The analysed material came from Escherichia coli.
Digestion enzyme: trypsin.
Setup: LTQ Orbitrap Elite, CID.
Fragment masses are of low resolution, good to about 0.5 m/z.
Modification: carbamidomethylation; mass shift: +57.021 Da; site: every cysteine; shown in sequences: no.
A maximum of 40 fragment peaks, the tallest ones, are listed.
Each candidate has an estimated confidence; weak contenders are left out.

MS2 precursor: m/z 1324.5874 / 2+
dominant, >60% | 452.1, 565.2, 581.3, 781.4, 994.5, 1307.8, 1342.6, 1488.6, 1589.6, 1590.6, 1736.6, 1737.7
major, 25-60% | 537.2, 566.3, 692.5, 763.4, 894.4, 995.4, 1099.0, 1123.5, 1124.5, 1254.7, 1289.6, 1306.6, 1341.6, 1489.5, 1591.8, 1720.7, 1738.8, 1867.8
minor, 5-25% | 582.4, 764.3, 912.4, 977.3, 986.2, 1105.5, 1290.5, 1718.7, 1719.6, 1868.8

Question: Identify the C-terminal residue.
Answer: The residue is arginine (R).

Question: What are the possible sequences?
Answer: (pyro)-QPQDIDTMFTFSMEGNNQPTAHR
Confidence: 99%
Alternative assignments: none in contention

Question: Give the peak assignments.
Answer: 452.1: b4; 537.2: a5; 565.2: b5; 566.3: b5 M+1; 581.3: y5; 582.4: y5 M+1; 763.4: b7-H2O; 781.4: b7; 894.4: b8-H2O; 912.4: b8; 994.5: y9; 995.4: y9 M+1; 1099.0: y19²⁺; 1105.5: y10-H2O; 1123.5: y10; 1124.5: y10 M+1; 1254.7: y11; 1289.6: b11-H2O; 1341.6: y12; 1488.6: y13; 1489.5: y13 M+1; 1589.6: y14; 1718.7: y15-H2O; 1719.6: y15-H2O M+1; 1736.6: y15; 1737.7: y15 M+1; 1867.8: y16; 1868.8: y16 M+1